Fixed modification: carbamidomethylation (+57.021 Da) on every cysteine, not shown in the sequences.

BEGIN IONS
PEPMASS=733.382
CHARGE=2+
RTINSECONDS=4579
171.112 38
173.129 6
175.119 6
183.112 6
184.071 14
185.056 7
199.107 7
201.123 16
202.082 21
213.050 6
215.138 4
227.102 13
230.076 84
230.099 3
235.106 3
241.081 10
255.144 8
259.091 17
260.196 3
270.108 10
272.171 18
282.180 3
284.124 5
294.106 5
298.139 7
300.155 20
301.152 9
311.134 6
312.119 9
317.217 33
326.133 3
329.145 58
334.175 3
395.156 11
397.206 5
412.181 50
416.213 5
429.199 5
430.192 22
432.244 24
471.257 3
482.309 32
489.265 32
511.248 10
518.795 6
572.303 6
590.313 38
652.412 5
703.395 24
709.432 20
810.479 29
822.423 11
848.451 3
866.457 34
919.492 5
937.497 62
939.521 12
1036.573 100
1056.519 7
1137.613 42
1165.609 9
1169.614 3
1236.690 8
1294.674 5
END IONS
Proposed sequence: NDVTVAYITGN(deam)GLK, 99%
PTMs: deamidation on N11; Calculated monoisotopic mass: 1464.7460 Da; Intensity explained: 70%; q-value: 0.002; Protein match: Threonine synthase (thrC, A0ABN7L5L0); Location: 367-380; Measured neutral mass: 1464.749 Da
Assigned peaks:
y2 260.196
y3 317.217
y4 432.244
y5 489.265
y6 590.313
y7 703.395
y8 866.457
y9 937.497
y10 1036.573
y11 1137.613
y12 1236.690
b2 230.076
b3 329.145
b4 430.192
y6-H2O 572.303
y8-H2O 848.451
y9-H2O 919.492
b2-NH3 213.050
b3-H2O 311.134
b3-NH3 312.119
b4-H2O 412.181
b5-H2O 511.248
a2 202.082
a3 301.152
internal VA 171.112
internal VT-CO 173.129
internal VT-H2O 183.112
internal VT 201.123
internal IT 215.138
internal AY 235.106
internal VAY 334.175

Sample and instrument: The sample comes from Nitrospira marina Nb-295. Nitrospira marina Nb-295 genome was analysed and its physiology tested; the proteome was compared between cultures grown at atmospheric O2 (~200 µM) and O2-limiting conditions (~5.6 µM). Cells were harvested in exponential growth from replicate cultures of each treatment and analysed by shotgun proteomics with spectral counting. Sample conditions: strain: Nb-295; material: cells. The protease here was trypsin. Acquisition instrument: Q Exactive.